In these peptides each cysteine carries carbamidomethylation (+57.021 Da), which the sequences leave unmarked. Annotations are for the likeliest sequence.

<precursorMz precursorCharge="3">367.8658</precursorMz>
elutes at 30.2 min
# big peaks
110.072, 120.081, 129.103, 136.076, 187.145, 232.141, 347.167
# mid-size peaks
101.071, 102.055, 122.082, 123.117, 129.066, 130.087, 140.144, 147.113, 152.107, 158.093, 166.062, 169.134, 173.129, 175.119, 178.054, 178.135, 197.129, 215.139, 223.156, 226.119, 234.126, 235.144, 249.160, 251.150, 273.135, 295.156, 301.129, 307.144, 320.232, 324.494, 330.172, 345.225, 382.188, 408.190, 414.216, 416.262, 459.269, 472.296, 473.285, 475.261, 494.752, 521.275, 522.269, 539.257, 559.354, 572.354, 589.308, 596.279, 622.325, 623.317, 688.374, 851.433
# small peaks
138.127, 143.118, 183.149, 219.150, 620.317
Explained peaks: 175.119 is y1 +R | 232.141 is y2 +G | 347.167 is y3 +D | 475.261 is y4 +K | 589.308 is y5 +N | 295.156 is y5++ | 688.374 is y6 +V | 851.433 is y7 +Y | 494.752 is y8++ +H | 330.172 is y8+++ | 251.150 is b2 +IH | 414.216 is b3 +Y | 158.093 is y1-NH3 | 223.156 is a2 | 110.072 is immonium H | 136.076 is immonium Y
Putative peptide: IHYVNKDGR
Confidence: 99%
Could also be: none
Modified residues: none
Molecular formula: C48H76N16O14
Theoretical neutral mass: 1100.5727 Da
Error: +2.6 ppm
Matched intensity: 39%
Neutral mass: 1100.576 Da

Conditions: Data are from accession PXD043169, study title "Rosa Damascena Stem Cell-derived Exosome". The sample was taken from Rosa x damascena. Conditions of this sample: material: stem cell-derived exosome; extract: SDS-PAGE in-gel tryptic digest. The peptides come from proteins digested with trypsin. The mass spectrometer used for acquisition was Q Exactive.